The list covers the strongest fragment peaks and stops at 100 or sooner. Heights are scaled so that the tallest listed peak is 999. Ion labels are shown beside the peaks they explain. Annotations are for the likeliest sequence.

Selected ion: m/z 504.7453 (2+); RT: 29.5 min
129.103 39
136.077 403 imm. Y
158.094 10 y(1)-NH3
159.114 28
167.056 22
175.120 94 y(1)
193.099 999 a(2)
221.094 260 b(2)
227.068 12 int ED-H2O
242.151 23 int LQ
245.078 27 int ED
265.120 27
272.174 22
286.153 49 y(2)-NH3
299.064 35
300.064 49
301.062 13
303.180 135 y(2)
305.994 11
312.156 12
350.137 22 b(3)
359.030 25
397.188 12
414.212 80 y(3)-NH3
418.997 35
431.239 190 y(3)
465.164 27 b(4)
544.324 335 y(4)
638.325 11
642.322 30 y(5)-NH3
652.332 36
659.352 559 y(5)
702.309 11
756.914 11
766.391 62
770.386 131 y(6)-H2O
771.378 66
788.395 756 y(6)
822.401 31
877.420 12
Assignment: GYEDLQQR
Est. probability: 99%
Could also be: none found
Formula: C42H65N13O16
Calculated monoisotopic mass: 1007.4672 Da
Precursor mass error: +8.7 ppm
Bond coverage: 6 of 7
Species: Homo sapiens

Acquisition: Species of origin: Homo sapiens. Ion dissociation was performed by HCD.